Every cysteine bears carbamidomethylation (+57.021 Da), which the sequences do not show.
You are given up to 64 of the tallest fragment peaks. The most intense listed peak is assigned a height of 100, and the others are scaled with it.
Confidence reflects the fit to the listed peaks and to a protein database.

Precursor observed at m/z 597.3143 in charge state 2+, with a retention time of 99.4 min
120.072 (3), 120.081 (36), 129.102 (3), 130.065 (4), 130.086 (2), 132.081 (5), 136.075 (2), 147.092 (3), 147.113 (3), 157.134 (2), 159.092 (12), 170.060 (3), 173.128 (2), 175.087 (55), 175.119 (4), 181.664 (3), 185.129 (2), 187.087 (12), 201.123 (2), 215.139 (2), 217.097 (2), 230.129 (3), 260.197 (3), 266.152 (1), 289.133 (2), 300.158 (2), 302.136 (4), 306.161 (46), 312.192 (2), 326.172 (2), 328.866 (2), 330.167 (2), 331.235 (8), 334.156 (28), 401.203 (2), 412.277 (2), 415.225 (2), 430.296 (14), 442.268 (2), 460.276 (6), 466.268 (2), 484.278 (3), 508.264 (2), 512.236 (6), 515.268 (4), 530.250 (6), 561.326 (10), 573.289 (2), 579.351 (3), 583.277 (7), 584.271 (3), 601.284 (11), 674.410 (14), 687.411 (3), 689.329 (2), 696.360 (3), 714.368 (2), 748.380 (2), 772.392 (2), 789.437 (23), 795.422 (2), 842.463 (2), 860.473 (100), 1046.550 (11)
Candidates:
1) FWADLTEALK - firm
Modified residues: none
Monoisotopic mass: 1192.6128 Da
Precursor mass error: +1.0 ppm
Intensity explained: 64%
Cleavages seen: 9 of 9
Source protein: Probable methyltransferase/methylase (Rv0567, O53764)
Observed mass: 1192.614 Da
Labelled peaks: y(8) at 860.473 | a(2) at 306.161 | imm F at 120.081 | b(2) at 334.156 | y(7) at 789.437 | y(6) at 674.410 | imm W at 159.092 | y(9) at 1046.550 | y(5) at 561.326 | y(3) at 331.235 | y(4) at 460.276 | y(9)-NH3 2+ at 515.268 | internal TEA at 302.136 | y(2) at 260.197 | y(1)-H2O at 129.102 | y(1) at 147.113 | internal LT at 215.139 | y(8)-H2O at 842.463 | y(1)-NH3 at 130.086 | internal AL at 185.129 | internal ADL at 300.158 | internal AL-CO at 157.134 | internal ADLT at 401.203 | internal DLT at 330.167 | y(4)-H2O at 442.268

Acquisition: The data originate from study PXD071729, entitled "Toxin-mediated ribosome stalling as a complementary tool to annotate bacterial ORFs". The sample under study is from Mycobacterium tuberculosis H37Rv. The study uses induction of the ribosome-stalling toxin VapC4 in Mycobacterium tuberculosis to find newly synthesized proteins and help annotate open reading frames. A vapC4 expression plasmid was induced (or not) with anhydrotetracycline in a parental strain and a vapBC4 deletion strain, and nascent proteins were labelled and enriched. Enzyme: trypsin. MS used: Orbitrap Eclipse.